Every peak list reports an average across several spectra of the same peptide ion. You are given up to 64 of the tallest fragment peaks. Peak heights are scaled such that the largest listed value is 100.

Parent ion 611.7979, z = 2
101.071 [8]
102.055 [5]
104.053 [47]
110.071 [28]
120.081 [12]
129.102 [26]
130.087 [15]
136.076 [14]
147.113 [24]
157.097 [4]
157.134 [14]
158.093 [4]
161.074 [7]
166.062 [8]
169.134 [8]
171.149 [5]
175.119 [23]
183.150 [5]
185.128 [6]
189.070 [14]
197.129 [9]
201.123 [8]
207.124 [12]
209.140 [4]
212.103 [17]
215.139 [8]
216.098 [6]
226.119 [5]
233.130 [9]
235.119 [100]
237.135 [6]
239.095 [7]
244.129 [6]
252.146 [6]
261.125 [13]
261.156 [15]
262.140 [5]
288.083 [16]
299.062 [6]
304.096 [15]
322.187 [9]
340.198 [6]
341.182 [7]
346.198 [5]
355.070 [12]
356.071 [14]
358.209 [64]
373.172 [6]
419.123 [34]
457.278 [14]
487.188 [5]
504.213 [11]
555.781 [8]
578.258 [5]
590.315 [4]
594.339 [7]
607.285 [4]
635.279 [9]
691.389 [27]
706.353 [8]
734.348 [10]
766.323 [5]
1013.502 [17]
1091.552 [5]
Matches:
  MGDDIPHVPNK - 99%
Calculated monoisotopic mass: 1221.5812 Da | Explained intensity: 64% | Cleavages seen: 10 of 10 | Protein's organism: Escherichia coli
Labelled peaks:
101.071 [8] ?
102.055 [5] ?
104.053 [47] imm(M)
110.071 [28] imm(H)
120.081 [12] ?
129.102 [26] y1-H2O
130.087 [15] y1-NH3
136.076 [14] ?
147.113 [24] y1
157.097 [4] ?
157.134 [14] ?
158.093 [4] ?
161.074 [7] a2
166.062 [8] ?
169.134 [8] int. VP-CO
171.149 [5] ?
175.119 [23] ?
183.150 [5] ?
185.128 [6] ?
189.070 [14] b2
197.129 [9] int. VP
201.123 [8] ?
207.124 [12] int. PH-CO
209.140 [4] int. HV-CO
212.103 [17] int. PN
215.139 [8] ?
216.098 [6] ?
226.119 [5] ?
233.130 [9] ?
235.119 [100] int. PH
237.135 [6] int. HV
239.095 [7] ?
244.129 [6] y2-NH3
252.146 [6] ?
261.125 [13] ?
261.156 [15] y2
262.140 [5] ?
288.083 [16] int. GDD
299.062 [6] ?
304.096 [15] b3
322.187 [9] ?
340.198 [6] y3-H2O
341.182 [7] y3-NH3
346.198 [5] y6++
355.070 [12] ?
356.071 [14] ?
358.209 [64] y3
373.172 [6] ?
419.123 [34] b4
457.278 [14] y4
487.188 [5] ?
504.213 [11] ?
555.781 [8] ?
578.258 [5] ?
590.315 [4] ?
594.339 [7] y5
607.285 [4] ?
635.279 [9] ?
691.389 [27] y6
706.353 [8] ?
734.348 [10] ?
766.323 [5] b7
1013.502 [17] ?
1091.552 [5] y10

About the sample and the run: The biological source of the sample is Escherichia coli. Fragmentation technique: HCD.